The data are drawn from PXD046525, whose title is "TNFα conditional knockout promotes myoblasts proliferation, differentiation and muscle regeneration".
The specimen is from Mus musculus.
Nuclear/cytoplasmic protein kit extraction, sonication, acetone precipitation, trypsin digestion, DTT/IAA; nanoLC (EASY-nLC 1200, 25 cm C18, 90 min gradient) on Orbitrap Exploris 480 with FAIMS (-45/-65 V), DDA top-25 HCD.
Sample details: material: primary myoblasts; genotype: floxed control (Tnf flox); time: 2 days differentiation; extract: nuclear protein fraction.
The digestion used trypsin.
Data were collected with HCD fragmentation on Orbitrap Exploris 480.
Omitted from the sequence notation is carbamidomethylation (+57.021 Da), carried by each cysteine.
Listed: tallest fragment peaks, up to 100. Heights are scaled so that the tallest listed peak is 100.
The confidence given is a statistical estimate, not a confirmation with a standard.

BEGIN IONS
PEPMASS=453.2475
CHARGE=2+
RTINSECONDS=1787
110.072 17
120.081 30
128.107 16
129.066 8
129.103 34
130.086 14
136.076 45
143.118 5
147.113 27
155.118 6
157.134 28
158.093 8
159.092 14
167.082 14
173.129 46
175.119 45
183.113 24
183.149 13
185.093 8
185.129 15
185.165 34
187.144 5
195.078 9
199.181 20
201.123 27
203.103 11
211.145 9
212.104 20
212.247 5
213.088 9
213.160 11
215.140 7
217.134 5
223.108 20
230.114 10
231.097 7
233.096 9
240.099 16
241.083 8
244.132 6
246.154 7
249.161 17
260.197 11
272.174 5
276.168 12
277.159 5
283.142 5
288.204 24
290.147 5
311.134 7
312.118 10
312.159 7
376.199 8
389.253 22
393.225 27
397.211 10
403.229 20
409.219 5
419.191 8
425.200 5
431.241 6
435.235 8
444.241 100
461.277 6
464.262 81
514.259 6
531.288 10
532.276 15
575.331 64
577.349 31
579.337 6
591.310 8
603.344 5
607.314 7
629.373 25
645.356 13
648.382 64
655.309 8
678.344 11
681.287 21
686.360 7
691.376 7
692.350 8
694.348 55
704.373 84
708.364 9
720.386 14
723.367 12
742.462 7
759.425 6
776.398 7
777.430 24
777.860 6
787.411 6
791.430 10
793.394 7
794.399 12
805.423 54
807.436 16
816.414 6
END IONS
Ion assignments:
  175.12 y1
  246.15 y2
  393.23 y3
  464.26 y4
  577.35 y5
  648.38 y6
  777.43 y7
  158.09 y1-NH3
  376.20 y3-NH3
  759.43 y7-H2O
  240.10 b2-H2O
  241.08 b2-NH3
  311.13 b3-H2O
  312.12 b3-NH3
  425.20 b4-NH3
  230.11 a2
  444.24 parent-H2O²⁺
  120.08 imm. F
Ranked matches:
1. QEALAFAR - 99%
Modified residues: none | Explained intensity: 28% | Backbone bonds with an ion: 7 of 7 | Protein match: Inactive glycosyltransferase 25 family member 3 (Cercam, A3KGW5) | Protein's organism: Mus musculus